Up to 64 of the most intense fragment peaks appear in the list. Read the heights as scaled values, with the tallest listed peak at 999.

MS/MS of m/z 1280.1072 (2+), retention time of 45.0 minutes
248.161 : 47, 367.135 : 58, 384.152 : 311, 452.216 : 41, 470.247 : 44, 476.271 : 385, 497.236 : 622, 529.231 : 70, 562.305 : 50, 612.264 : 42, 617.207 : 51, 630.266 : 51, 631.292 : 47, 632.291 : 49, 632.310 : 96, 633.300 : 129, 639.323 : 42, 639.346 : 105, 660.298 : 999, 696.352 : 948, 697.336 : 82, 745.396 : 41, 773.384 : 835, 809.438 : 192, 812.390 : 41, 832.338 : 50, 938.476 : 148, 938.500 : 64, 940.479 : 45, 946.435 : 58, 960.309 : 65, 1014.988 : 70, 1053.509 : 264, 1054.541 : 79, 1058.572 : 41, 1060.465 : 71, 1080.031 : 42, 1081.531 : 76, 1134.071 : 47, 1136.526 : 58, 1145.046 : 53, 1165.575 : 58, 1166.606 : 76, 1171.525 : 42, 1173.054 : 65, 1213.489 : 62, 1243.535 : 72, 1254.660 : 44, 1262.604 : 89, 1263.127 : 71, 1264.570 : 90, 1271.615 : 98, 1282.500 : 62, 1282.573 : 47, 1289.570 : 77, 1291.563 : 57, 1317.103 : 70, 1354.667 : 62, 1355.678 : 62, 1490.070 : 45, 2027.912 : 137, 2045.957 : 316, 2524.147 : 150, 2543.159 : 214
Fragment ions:
248.161  y2
384.152  b4-NH3
476.271  y4
497.236  b5-NH3
639.346  y5
660.298  b6-NH3
696.352  y6
773.384  b7-NH3
809.438  y7
938.476  y8
1053.509  y9
1080.031  y19(2+)
1166.606  y10
1271.615  p-NH3(2+)
1289.570  b12-NH3
1354.667  y12
1355.678  y12+i
2027.912  y18-H2O
2045.957  y18
Best candidate: QSGQLYLGDNETSIDELGYDITK [confident, 99%]
Modifications: none
Elemental formula: C110H171N27O43
Precursor error: -1.0 ppm
Backbone bonds with an ion: 11 of 22
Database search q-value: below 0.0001
From protein: TonB accessory protein exbD (exbD, A0A0H3C9Q8)

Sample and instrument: Species of origin: Caulobacter vibrioides NA1000. Sample details: strain: NA1000; material: whole cells. Enzymatic digestion was performed using trypsin. Instrument used: timsTOF Pro.